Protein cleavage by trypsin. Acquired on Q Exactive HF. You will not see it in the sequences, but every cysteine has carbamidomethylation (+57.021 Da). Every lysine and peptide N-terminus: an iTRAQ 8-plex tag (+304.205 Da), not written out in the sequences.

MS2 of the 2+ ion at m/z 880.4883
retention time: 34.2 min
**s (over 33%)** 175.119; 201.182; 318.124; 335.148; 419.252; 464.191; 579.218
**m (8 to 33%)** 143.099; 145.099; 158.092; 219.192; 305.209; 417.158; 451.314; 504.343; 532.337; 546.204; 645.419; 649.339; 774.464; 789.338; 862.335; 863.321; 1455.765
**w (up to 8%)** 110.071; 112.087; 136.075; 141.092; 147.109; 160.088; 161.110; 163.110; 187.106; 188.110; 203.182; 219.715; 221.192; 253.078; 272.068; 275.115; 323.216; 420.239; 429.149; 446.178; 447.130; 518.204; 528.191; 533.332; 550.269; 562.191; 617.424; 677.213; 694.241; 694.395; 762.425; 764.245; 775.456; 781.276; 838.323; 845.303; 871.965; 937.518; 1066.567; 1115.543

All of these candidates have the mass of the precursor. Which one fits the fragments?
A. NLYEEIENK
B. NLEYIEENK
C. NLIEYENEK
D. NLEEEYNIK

C

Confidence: 99%
What each peak is: 136.075 = immonium Y, 305.209 = cleaved tag, 419.252 = b1, 451.314 = y1, 504.343 = a2, 532.337 = b2, 617.424 = a3, 645.419 = b3, 694.395 = y3, 774.464 = b4, 871.965 = precursor-NH3(2+), 937.518 = b5, 1066.567 = b6, 1115.543 = y6